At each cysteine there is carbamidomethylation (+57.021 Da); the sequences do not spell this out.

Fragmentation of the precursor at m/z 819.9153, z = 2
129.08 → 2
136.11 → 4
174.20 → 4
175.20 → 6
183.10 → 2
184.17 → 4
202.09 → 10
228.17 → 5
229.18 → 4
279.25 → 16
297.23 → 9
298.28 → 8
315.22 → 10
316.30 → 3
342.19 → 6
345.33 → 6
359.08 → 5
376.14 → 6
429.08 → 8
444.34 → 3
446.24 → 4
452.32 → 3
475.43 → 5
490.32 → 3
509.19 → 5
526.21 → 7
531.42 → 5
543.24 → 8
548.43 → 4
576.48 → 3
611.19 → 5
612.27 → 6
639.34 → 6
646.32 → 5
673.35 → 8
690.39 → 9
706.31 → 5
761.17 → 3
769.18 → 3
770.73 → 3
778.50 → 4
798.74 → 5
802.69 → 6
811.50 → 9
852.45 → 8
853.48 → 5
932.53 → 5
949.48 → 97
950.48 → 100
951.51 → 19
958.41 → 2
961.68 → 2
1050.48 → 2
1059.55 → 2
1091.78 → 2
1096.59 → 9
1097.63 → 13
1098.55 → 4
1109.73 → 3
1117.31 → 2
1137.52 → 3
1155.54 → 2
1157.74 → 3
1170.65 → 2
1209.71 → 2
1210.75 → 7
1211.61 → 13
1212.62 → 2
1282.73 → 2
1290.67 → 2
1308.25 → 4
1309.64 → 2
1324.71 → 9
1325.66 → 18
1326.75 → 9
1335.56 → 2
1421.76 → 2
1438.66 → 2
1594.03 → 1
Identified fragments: 949.48 y9, 315.22 b3, 202.09 b2, 1324.71 y12, 297.23 b3-H2O, 690.39 b6, 1096.59 y10, 543.24 b5, 673.35 b6-NH3, 429.08 b4, 852.45 y8, 526.21 b5-NH3, 1210.75 y11, 175.20 y1, 345.33 y3, 932.53 y9-NH3, 853.48 y8 13C, 475.43 y9²⁺, 531.42 y5, 228.17 y2-H2O, 778.50 y7-NH3, 184.17 b2-H2O, 174.20 a2, 136.11 immonium Y, 444.34 y4
Interpretation: NSLNNFPGTYSVVAR
Est. probability: 99%
Other possibilities: nothing close
Chemical formula: C72H111N21O23; Monoisotopic mass: 1637.8162 Da; Explained intensity: 42%; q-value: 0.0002; Neutral mass: 1637.816 Da

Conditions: This one is from Danio rerio. Conditions of this sample: material: extracellular vesicles. Proteolysis was carried out with trypsin. Acquisition: HCD on LTQ Orbitrap. Fragment m/z values are accurate only to about 0.5.